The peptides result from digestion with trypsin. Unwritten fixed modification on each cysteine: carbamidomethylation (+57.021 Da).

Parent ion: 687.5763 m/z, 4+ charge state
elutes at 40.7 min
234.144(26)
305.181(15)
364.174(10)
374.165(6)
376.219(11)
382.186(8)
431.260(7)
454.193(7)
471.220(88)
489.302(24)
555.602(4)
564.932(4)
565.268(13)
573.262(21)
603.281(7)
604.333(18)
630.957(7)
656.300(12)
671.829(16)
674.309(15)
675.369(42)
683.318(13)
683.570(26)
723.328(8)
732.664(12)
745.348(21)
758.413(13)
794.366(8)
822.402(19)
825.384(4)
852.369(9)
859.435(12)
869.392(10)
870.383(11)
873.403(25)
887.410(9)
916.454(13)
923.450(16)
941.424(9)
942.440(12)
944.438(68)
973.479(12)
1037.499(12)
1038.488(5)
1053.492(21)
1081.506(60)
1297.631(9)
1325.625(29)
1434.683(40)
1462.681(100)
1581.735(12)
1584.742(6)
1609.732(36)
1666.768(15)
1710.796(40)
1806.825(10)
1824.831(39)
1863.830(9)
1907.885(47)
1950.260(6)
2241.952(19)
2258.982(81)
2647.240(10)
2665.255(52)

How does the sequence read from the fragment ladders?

The precursor at m/z 687.5763, charge 4+, has a neutral mass of 2746.276 Da.

y series read C-terminus first; origin at water plus a proton (19.018):
y2 234.144: +215.126 = a gap, perhaps K + S
y3 305.181: +71.037 = A
y4 376.219: +71.038 = A
y5 489.302: +113.083 = L/I
y6 604.333: +115.031 = D
y7 675.369: +71.036 = A
y8 822.402: +147.033 = M(+15.99)
y9 923.450: +101.048 = T
y10 1037.499: +114.049 = N
Going from the last y ion to the whole peptide (MH+): 1709.78 = a gap, not read here

Beginning at a proton (1.007), read the b ions from the N-terminus:
b ion 573.262: +572.255 = a gap, not read here
b ion 674.309: +101.047 = T
b ion 745.348: +71.039 = A
b ion 873.403: +128.055 = Q
b ion 944.438: +71.035 = A
b ion 1081.506: +137.068 = H
b ion 1325.625: +244.119 = a gap, perhaps F + P, or L/I + M
b ion 1462.681: +137.056 = H
b ion 1609.732: +147.051 = F
b ion 1710.796: +101.064 = T
b ion 1824.831: +114.035 = N
b ion 2258.982: +434.151 = a gap, not read here

Together the steps give [572.255]TAQAH[244.119]HFTNTM(+15.99)ADLAA[215.126], with each open stretch written as its mass. Any L could be I.

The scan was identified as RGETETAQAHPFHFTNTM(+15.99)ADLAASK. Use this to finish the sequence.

RGETE accounts for the 572.255 gap (calc. 572.255).
PF accounts for the 244.119 gap (calc. 244.121).
SK accounts for the 215.126 gap (calc. 215.127).
Total: 2746.277 Da calculated, 2746.276 Da from the precursor.

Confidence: 99%
Peak labels:
m/z 1462.681: b13
m/z 2258.982: b20
m/z 944.438: b9
m/z 1081.506: b10
m/z 1907.885: b17-H2O
m/z 675.369: y7
m/z 1710.796: b15
m/z 1434.683: a13
m/z 1824.831: b16
m/z 1609.732: b14
m/z 1325.625: b12
m/z 683.570: precursor-NH3++++ isotope
m/z 234.144: y2
m/z 873.403: b8
m/z 489.302: y5
m/z 573.262: b5
m/z 745.348: b7
m/z 822.402: y8
m/z 2241.952: b20-NH3
m/z 604.333: y6
m/z 923.450: y9
m/z 305.181: y3
m/z 674.309: b6
m/z 1666.768: y15
m/z 683.318: precursor-NH3++++
m/z 656.300: b6-H2O
m/z 1037.499: y10
m/z 376.219: y4
m/z 364.174: b7-H2O++
m/z 1806.825: b16-H2O
m/z 1297.631: a12
m/z 382.186: HPF internal
m/z 723.328: b13-NH3++
m/z 825.384: y15-NH3++